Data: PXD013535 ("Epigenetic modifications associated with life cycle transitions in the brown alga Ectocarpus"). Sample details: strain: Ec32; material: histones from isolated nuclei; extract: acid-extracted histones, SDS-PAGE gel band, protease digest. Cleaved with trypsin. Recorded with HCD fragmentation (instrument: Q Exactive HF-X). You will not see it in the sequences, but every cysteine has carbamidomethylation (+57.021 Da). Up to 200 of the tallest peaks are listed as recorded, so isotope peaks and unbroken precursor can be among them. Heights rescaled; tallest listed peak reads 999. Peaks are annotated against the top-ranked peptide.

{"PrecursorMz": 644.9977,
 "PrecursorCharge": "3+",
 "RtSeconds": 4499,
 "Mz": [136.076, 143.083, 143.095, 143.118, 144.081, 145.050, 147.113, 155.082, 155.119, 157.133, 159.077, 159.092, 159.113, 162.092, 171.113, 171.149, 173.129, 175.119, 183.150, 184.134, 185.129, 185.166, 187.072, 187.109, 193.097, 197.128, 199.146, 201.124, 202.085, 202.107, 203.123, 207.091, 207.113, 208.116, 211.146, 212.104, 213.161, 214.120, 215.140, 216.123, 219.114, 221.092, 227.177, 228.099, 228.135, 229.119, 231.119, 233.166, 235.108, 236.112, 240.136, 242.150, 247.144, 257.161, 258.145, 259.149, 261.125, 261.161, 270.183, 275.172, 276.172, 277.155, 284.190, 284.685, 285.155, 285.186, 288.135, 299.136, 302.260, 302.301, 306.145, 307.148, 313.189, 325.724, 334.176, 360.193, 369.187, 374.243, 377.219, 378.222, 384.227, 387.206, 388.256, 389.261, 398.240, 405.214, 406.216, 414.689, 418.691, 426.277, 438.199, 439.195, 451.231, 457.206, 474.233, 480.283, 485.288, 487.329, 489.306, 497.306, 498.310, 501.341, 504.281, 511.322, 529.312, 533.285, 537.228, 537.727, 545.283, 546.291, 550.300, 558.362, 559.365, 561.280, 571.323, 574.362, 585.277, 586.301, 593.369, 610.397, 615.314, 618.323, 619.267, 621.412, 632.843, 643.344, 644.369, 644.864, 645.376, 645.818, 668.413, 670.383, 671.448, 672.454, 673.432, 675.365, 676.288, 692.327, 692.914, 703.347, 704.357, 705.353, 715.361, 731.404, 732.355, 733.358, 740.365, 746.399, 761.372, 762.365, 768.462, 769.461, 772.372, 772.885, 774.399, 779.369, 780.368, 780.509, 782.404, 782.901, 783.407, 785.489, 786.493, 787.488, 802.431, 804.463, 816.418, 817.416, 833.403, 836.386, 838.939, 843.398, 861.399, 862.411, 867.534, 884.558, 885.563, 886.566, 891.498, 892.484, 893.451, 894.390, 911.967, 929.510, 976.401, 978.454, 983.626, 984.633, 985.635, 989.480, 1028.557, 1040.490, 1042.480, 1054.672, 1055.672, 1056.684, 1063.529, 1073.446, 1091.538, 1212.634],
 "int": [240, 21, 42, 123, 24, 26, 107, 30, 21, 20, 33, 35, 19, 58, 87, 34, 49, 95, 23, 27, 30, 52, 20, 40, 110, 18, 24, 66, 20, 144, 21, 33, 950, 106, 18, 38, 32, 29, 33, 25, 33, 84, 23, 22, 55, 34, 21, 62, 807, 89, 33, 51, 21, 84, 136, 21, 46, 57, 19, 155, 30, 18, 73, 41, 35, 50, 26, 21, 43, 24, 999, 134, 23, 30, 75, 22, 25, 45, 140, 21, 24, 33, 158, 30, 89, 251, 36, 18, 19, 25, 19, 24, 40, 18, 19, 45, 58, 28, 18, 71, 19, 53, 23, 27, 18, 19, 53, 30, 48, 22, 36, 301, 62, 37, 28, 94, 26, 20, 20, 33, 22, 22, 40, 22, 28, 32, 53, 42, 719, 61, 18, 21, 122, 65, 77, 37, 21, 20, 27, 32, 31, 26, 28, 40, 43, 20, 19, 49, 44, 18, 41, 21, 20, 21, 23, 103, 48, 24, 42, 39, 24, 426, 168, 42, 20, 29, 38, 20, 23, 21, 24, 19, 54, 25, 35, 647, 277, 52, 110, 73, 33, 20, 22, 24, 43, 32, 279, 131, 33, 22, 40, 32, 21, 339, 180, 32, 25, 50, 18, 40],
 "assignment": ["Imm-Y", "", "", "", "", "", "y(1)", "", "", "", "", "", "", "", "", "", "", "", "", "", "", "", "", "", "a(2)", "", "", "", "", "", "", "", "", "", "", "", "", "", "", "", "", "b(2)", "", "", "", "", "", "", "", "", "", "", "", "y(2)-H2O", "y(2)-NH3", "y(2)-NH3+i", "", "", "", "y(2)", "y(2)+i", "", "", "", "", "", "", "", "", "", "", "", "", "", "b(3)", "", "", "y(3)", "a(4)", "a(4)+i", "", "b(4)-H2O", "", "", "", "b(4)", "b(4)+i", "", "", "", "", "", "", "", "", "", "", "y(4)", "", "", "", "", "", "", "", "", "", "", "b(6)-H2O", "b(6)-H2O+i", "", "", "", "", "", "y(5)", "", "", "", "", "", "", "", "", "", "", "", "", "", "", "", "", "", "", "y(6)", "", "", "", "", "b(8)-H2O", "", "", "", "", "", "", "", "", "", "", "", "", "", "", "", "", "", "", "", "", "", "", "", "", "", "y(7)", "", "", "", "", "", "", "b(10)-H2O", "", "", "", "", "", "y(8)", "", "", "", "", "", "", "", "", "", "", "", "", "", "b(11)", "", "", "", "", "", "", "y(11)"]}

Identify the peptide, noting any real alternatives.
GYLAASSASAYSMVSLVQK
Posterior probability: 0.99
Probably co-isolated: AYAVVNLGLIQK (2+), giving b(2) 235.108, b(3) 306.145, y(3) 388.256, y(4) 501.341, b(5) 504.281, y(5) 558.362, b(6) 618.323, y(6) 671.448, y(7) 785.489, y(8) 884.558, y(9) 983.626